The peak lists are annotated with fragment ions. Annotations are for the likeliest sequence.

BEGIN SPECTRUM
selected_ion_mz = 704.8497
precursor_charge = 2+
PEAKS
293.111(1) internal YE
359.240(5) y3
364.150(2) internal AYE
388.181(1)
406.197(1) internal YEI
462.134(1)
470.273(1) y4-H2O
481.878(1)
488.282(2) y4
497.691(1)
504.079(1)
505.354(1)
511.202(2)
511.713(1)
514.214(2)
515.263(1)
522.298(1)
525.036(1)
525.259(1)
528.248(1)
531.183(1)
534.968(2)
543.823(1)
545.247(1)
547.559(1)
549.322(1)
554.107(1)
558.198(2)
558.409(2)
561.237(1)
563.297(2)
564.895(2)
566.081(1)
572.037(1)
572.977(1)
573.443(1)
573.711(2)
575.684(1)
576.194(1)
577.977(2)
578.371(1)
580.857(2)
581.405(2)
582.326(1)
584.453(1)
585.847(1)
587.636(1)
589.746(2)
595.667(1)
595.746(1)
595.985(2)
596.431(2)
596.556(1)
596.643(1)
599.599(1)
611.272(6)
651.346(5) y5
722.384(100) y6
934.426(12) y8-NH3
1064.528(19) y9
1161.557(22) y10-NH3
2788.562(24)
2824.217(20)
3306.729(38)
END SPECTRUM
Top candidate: MVNLNDAYEIAR (90%)
Modified residues: none; Elemental formula: C60H97N17O20S; Calculated mass: 1407.6816 Da; Precursor error: +2.3 ppm; Intensity explained: 52%; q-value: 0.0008; Species: Clostridioides difficile; Precursor neutral mass: 1407.685 Da

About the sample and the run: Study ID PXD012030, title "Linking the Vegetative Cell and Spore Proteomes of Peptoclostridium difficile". Sample from Clostridioides difficile 630. Bead-beating lysis, reduction/alkylation, Lys-C/trypsin digestion, C18 desalting, ZIC-HILIC fractionation into 10 fractions; nanoLC C18 (120 min gradient) on Apex Ultra 7 T FT-ICR, data-dependent MS/MS; 15N metabolic labelling of vegetative cells. The sample: strain: 630; method: 15N metabolic labelling; ZIC-HILIC fractionation; nanoLC FT-ICR MS/MS. Protease for the digest: trypsin.